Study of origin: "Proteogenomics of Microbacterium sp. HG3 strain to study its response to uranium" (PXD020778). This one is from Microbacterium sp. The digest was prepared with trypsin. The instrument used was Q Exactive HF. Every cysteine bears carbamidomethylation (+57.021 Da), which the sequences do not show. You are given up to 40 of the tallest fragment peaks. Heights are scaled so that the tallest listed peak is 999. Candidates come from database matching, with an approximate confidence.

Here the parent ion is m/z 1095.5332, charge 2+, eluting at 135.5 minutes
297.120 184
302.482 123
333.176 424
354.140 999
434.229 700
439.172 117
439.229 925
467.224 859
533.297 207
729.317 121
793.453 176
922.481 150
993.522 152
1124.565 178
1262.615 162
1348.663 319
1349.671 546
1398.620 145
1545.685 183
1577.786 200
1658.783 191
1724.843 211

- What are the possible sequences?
  (pyro)-QNAGIFDISHMAEFLVTGEK
Chance of being right: 0.99

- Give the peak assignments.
  333.18 is y3+, 434.23 is y4+, 533.30 is y5+, 793.45 is y7+, 922.48 is y8+, 993.52 is y9+, 1124.57 is y10+, 1348.66 is y12+, 297.12 is b3+, 354.14 is b4+, 467.22 is b5+, 729.32 is b7+, 439.23 is a5+